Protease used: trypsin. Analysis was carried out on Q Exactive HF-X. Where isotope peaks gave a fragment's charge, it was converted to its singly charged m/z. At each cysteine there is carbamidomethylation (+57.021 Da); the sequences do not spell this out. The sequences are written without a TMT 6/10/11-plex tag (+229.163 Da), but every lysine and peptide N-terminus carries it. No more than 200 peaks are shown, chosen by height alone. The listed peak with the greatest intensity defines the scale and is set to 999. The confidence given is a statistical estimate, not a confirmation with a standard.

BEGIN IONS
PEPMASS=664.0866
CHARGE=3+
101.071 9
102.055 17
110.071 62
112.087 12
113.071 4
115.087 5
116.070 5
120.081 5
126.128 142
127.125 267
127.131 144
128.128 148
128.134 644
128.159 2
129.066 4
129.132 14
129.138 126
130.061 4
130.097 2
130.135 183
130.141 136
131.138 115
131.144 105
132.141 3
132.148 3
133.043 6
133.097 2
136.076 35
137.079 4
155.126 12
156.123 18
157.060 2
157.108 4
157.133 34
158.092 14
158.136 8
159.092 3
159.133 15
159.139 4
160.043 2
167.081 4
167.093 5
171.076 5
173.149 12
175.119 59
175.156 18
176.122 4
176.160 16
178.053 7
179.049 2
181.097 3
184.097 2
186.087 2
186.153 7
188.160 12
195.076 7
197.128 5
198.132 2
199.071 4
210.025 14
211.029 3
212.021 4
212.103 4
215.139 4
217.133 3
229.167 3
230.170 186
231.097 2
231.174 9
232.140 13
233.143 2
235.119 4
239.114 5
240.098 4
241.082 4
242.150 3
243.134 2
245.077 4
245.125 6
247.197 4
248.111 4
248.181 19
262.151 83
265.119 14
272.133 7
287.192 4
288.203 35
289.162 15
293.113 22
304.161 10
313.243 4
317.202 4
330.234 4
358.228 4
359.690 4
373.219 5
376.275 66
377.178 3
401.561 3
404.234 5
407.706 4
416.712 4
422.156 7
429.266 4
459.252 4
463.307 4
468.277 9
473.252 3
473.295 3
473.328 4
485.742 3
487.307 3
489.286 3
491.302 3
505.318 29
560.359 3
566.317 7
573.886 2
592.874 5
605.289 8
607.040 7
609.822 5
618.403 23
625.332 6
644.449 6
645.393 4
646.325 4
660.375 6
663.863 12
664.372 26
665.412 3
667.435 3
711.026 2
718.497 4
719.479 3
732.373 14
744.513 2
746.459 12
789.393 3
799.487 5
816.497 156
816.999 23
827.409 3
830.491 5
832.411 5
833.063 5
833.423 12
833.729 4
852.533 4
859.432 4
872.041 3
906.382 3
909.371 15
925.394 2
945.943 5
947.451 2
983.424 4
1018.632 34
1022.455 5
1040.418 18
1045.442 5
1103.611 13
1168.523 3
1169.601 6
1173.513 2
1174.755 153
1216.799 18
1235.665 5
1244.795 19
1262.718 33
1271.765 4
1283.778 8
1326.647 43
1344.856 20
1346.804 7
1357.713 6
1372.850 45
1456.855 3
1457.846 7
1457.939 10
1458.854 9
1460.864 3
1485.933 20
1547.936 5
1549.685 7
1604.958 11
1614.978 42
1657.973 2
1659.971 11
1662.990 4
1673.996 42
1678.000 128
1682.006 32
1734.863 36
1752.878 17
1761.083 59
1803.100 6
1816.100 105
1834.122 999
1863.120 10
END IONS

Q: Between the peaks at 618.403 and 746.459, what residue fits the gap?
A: The gap equals 128.056 and corresponds to glutamine (Q), which has a residue mass of 128.059.

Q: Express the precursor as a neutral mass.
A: That works out to 1989.238 Da: (m/z − 1.00728) × 3.

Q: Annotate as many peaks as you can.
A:
101.071	immonium Q
102.055	immonium E
126.128	tag reporter
127.125	tag reporter
127.131	tag reporter
128.128	tag reporter
128.134	tag reporter
129.132	tag reporter
129.138	tag reporter
130.135	tag reporter
130.141	tag reporter
131.138	tag reporter
131.144	tag reporter
132.141	tag reporter isotope
132.148	tag reporter isotope
230.170	cleaved tag
231.174	cleaved tag isotope
287.192	b1+
376.275	y1+
487.307	y2-H2O+
505.318	y2+
618.403	y3+
644.449	b2+
645.393	y7++
746.459	y4+
799.487	y5-H2O+
816.497	b4+
852.533	y9++
1174.755	y6+
1216.799	a6+
1244.795	b6+
1271.765	y7-H2O+
1344.856	a7+
1346.804	y8+
1372.850	b7+
1457.939	a8+
1485.933	b8+
1614.978	b9+

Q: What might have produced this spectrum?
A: GKGDKAQIEK
Reliability: very strong, 99%

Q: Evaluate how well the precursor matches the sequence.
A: Against the calculated m/z of 664.0871, the error is -0.7 ppm.

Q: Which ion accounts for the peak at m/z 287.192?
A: m/z 287.192 is labelled b1+, which refers to the first residue (G), charge 1+.

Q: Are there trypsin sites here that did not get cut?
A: 2, on the C-terminal side of K2 and K5.